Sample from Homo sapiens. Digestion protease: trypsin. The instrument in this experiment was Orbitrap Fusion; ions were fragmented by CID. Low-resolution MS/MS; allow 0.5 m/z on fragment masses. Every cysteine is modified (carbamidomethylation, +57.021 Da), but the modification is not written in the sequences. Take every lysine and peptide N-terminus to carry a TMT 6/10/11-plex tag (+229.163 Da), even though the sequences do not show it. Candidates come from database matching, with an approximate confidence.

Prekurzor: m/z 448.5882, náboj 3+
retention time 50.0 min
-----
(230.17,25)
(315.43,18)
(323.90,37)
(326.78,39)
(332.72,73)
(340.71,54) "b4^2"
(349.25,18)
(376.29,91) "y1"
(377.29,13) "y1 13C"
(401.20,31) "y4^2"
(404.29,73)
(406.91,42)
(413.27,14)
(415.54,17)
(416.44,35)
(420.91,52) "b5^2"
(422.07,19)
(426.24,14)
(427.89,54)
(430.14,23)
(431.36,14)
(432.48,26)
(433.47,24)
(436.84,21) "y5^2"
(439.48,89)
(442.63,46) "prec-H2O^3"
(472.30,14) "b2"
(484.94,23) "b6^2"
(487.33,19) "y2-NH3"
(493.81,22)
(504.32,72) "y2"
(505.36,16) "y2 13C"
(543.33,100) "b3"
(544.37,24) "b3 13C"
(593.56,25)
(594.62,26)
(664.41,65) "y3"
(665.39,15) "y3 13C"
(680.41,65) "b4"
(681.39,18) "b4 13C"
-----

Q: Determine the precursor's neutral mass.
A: 1342.743 Da, where the mass equals 3 times (m/z − 1.00728).

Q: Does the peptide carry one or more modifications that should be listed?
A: No, there is none to report.

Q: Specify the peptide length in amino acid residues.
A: The peptide has 7 residues.

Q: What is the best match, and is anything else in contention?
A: ELAHCQK (near certain, 99%)

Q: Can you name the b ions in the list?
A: b2, b3, b4, b5 and b6.

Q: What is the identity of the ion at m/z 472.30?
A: Peak at m/z 472.30, assigned b2: the first 2 residues (EL), charge 1+.

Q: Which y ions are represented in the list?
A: y1, y2, y3, y4 and y5.

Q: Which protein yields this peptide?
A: DNA-directed RNA polymerase, mitochondrial (POLRMT, O00411), residues 761 to 767.